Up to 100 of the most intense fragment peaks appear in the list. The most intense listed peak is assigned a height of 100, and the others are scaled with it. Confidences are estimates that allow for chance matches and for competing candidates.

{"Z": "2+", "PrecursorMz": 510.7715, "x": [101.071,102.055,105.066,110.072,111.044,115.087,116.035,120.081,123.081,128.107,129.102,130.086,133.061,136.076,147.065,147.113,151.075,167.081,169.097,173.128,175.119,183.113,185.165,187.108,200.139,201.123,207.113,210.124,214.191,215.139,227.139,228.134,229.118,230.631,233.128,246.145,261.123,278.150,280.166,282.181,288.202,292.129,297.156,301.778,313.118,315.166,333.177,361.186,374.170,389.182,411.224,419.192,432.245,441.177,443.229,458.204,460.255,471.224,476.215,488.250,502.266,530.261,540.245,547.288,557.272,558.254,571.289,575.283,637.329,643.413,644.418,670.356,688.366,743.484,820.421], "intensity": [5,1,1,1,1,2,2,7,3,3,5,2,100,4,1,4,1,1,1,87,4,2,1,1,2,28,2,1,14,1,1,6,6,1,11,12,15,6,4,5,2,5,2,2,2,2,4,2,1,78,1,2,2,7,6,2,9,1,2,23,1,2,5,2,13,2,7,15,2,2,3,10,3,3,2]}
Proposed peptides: not identified

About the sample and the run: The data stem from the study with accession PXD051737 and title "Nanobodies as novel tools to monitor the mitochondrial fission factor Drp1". The specimen is from Homo sapiens. Peptides were generated by digestion with trypsin. Mass spectrometer used: Q Exactive HF. These are deconvoluted peaks, so an ion of higher charge, the precursor included, can appear at its 1+ m/z.